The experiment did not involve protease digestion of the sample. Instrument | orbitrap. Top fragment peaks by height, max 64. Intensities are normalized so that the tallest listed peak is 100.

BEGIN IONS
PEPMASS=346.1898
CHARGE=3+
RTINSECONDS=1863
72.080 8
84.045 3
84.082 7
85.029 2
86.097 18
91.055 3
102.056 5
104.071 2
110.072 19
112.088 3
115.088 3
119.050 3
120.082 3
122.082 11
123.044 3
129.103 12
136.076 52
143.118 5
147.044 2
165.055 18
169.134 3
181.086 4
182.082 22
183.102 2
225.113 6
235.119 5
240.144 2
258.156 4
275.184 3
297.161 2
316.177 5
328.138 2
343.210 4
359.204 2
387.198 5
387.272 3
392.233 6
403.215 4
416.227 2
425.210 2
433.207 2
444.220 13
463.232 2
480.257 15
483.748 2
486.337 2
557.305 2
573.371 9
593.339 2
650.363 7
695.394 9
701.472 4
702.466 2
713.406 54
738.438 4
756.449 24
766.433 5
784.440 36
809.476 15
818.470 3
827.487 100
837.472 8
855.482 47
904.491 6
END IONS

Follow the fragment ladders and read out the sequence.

Neutral mass 1035.548 Da (precursor m/z 346.1898, 3+).

The y series is read from the C-terminus and starts from water plus a proton (19.018):
y1 182.082: +163.064 = Y
y? 480.257: +298.175 = residues not identified by this step
y? 593.339: +113.082 = L/I
y? 650.363: +57.024 = G
Step from the final y ion to the whole peptide (MH+): 386.19 = residues not identified by this step

For the b series, read from the N-terminus and start from a proton (1.007):
b2 258.156: +257.149 = possibly E + K, or R + T
b3 387.198: +129.042 = E
b4 444.220: +57.022 = G
b5 557.305: +113.085 = L/I
b6 713.406: +156.101 = R
b7 784.440: +71.034 = A
b8 855.482: +71.042 = A
Mass difference, last b ion to MH+ minus H2O: 163.06 = Y

Sequence with mass gaps: [257.149]EGLRAAY. L is written for L/I.

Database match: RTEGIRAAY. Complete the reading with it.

257.149 = RT (calculated 257.149)
Peptide mass: 1035.546 Da (calculated).

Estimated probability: 99%
Fragment annotation: a8 at 827.487, b6 at 713.406, imm Y at 136.076, b8 at 855.482, b7 at 784.440, a7 at 756.449, y1 at 182.082, imm L/I at 86.097, y4 at 480.257, b4 at 444.220, b6-H2O at 695.394, b8-H2O at 837.472, y6 at 650.363, b3 at 387.198, b7-H2O at 766.433, imm E at 102.056, b2 at 258.156, imm R-NH3 at 112.088, imm E-H2O at 84.045, b5 at 557.305, b2-H2O at 240.144, a4 at 416.227, a3 at 359.204, y5 at 593.339, y4-NH3 at 463.232